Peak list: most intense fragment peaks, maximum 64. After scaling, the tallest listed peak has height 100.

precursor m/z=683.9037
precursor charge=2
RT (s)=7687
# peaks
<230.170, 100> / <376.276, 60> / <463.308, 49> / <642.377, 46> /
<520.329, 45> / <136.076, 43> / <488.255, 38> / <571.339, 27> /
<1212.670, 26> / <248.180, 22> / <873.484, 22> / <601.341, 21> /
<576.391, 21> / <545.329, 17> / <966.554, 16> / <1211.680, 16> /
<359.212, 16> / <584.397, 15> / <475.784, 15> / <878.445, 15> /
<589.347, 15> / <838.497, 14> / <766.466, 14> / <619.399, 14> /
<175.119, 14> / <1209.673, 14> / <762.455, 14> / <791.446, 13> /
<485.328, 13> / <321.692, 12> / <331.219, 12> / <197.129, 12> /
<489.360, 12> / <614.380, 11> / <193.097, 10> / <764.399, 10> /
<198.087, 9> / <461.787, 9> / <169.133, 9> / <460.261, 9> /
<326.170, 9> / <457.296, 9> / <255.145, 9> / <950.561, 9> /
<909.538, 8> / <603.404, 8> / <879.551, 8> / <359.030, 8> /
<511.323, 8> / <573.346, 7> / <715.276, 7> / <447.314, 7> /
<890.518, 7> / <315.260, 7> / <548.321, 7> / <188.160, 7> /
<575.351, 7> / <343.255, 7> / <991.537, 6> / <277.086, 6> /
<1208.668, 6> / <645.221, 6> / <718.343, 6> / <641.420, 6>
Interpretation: (tmt)-EEIYNLK(tmt)
Confidence: firm, 99%
Molecular formula: C57[13C]8H105N11[15N]2O18 | Calculated monoisotopic mass: 1365.7910 Da | Explained intensity: 36% | Source protein: Nesprin-2 (SYNE2, Q8WXH0) | Protein positions: 2979-2985 | Protein's organism: Homo sapiens | Measured neutral mass: 1365.793 Da
Peak assignments:
mz,ion
136.076,immonium Y
230.170,tag ion
331.219,a1
359.212,b1
376.276,y1
460.261,a2
488.255,b2
489.360,y2
573.346,a3
601.341,b3
603.404,y3
764.399,b4
766.466,y4
878.445,b5
879.551,y5
991.537,b6

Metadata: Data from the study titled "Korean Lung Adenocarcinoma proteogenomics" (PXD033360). organism=Homo sapiens. Digest: trypsin. Spectra from Q Exactive, fragmentation method HCD.